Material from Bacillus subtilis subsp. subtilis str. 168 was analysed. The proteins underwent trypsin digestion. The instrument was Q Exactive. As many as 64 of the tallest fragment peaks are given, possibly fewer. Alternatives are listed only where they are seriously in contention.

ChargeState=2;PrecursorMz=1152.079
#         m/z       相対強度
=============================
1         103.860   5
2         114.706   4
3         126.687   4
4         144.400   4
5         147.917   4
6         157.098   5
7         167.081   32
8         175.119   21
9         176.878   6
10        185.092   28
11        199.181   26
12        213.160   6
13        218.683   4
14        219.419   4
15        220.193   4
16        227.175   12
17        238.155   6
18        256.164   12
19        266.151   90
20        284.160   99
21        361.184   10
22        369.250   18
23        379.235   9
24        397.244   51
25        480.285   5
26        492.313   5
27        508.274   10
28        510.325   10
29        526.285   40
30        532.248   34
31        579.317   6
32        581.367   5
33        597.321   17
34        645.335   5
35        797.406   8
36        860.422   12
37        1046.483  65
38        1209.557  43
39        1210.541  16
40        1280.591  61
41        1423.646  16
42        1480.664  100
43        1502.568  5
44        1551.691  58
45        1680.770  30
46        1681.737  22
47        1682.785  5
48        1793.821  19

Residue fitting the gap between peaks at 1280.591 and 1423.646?
A difference of 143.055 is observed; it matches glutamate (E) with methylation, residue mass 143.058.

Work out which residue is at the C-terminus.
The residue is arginine (R).

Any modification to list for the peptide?
Yes. Modification list: methylation on E10.

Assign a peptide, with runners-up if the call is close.
LIPSVLEAGE[+14.0157]AYGETNIGNGER
How sure: 90%
Could also be: n/a

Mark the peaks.
y1 +R = 175.119 | y3 +GE = 361.184 | y5 +GN = 532.248 | y6 +I = 645.335 | y8 +TN = 860.422 | y10 +GE = 1046.483 | y11 +Y = 1209.557 | y12 +A = 1280.591 | y13 +E[+14.0157] = 1423.646 | y14 +G = 1480.664 | y15 +A = 1551.691 | y16 +E = 1680.770 | y17 +L = 1793.821 | b2 +LI = 227.175 | b5 +PSV = 510.325 | b5-H2O = 492.313 | a2 = 199.181 | internal-PS-CO = 157.098 | internal-PS-H2O = 167.081 | internal-PS = 185.092 | internal-VL = 213.160 | internal-PSV-H2O = 266.151 | internal-PSV = 284.160 | internal-IPSV = 397.244 | internal-PSVLE = 526.285 | internal-PSVLEA = 597.321

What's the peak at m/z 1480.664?
Ion y14 is the peak at m/z 1480.664: the last 14 residues (GEAYGETNIGNGER), charge 1+.

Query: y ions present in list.
y1, y3, y5, y6, y8, y10, y11, y12, y13, y14, y15, y16 and y17.